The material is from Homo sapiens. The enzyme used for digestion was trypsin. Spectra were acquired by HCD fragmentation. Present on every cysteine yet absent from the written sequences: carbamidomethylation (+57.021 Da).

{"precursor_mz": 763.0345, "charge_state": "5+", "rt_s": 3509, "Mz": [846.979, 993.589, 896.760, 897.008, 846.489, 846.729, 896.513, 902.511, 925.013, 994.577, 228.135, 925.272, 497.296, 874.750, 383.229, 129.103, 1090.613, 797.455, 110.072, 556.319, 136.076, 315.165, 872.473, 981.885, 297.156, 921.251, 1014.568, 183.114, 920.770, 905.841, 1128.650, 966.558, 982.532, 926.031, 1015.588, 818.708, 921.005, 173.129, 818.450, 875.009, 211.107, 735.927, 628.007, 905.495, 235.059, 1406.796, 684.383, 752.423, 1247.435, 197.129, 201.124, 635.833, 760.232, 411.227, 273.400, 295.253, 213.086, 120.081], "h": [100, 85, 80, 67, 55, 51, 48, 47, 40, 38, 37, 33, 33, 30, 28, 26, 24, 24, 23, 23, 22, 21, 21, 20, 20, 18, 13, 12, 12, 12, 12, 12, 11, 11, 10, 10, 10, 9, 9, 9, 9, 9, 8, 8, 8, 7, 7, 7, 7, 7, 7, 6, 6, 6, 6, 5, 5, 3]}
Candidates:
  INSILDIVTKVENYYLKGYIVGAIHPVIQPVGQR at M+1 (confidence 90%)
Molecular formula: C177H285N45O48 | Matched intensity: 33% | Bonds covered: 11 of 33 | Protein match: Raftlin-2 (RFTN2, Q52LD8) | Measured neutral mass: 3810.136 Da (M+1 peak) | Residues the ladder does not order: I1-N2, D6-I7, V8-L16, G18-I20, V21-H25, P26-V27, P30-R34
Peak labels: y9 = 993.589; y17++ = 902.511; b2 = 228.135; y9++ = 497.296; y29+++ = 1090.613; y7 = 797.455; Imm-H = 110.072; y5 = 556.319; Imm-Y = 136.076; b3 = 315.165; b3-H2O = 297.156; y27+++ = 1014.568; y18++ = 966.558; b2-NH3 = 211.107; y14++ = 735.927; y6 = 684.383; b7-NH3 = 752.423; b4-NH3 = 411.227